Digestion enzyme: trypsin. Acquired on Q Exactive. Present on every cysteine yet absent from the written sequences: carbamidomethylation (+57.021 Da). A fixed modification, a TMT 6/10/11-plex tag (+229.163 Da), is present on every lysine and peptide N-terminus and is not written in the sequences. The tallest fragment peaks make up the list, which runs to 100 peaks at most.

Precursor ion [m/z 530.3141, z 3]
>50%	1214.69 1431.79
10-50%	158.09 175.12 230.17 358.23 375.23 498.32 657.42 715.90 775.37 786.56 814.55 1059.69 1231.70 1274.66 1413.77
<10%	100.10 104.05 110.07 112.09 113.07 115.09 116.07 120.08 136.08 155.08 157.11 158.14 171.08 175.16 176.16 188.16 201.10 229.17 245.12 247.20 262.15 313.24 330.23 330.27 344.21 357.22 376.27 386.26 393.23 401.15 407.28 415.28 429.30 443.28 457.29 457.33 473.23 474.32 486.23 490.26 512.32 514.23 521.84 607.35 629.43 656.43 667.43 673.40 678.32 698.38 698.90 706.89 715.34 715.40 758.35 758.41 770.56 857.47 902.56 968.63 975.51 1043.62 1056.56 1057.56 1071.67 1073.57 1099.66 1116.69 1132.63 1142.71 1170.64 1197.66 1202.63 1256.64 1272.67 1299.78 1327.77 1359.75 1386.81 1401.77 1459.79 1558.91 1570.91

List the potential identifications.
#1 QVKPGMDLSR [99%]

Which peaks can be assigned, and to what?
imm M at 104.05 | imm R-NH3 at 112.09 | int PG at 155.08 | y1-H2O at 157.11 | y1-NH3 at 158.09 | y1 at 175.12 | cleaved tag at 230.17 | y2-NH3 at 245.12 | y2 at 262.15 | a1 at 330.23 | y3-H2O at 357.22 | b1 at 358.23 | y3 at 375.23 | int PGMD at 401.15 | a2 at 429.30 | b2 at 457.29 | int VK at 457.33 | y4-NH3 at 473.23 | y4 at 490.26 | int PGMDL at 514.23 | y9-H2O^2 at 607.35 | y6 at 678.32 | b9-H2O^2 at 698.90 | y7-NH3 at 758.35 | y7 at 775.37 | a3 at 786.56 | b3 at 814.55 | b5 at 968.63 | a6 at 1071.67 | b6 at 1099.66 | y8 at 1132.63 | b7-NH3 at 1197.66 | b7 at 1214.69 | y9 at 1231.70 | a8 at 1299.78 | b8 at 1327.77

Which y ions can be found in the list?
y1, y2, y3, y4, y6, y7, y8 and y9.

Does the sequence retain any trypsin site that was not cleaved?
Count: 0.

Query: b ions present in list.
b1, b2, b3, b5, b6, b7 and b8.

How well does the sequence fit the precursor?
The theoretical m/z is 530.3130, which gives an error of +2.0 ppm.